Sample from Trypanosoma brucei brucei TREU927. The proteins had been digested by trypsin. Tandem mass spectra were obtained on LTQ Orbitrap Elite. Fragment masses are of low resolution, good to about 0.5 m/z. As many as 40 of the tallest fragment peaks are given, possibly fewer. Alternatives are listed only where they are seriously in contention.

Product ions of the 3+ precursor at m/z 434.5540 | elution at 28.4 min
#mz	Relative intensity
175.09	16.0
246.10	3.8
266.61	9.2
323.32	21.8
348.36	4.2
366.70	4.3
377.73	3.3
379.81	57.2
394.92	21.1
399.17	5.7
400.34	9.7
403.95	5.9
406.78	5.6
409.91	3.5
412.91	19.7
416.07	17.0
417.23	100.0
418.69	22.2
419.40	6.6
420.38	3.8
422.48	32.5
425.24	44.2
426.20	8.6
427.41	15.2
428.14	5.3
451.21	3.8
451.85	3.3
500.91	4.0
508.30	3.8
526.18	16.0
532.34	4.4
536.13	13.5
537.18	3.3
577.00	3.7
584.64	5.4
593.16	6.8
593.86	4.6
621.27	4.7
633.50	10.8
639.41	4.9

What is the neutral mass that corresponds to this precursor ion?
Take the m/z, subtract 1.00728, multiply what remains by 3, and you get 1300.640 Da.

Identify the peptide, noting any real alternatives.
{"EGDELLLHYGR": "secure"}

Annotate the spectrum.
175.09 is y1, 532.34 is y4, 266.61 is y4²⁺, 323.32 is y5²⁺, 379.81 is y6²⁺, 500.91 is y8²⁺, 536.13 is b9²⁺, 526.18 is b5-H2O

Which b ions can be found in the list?
b9.

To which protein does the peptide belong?
SET domain-containing protein (Tb10.70.6910, Q38CC2), residues 293 to 303.

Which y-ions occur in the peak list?
y1, y4, y5, y6 and y8.

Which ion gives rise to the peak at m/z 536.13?
The peak at m/z 536.13 belongs to b9²⁺, i.e. the first 9 residues (EGDELLLHY), charge 2+.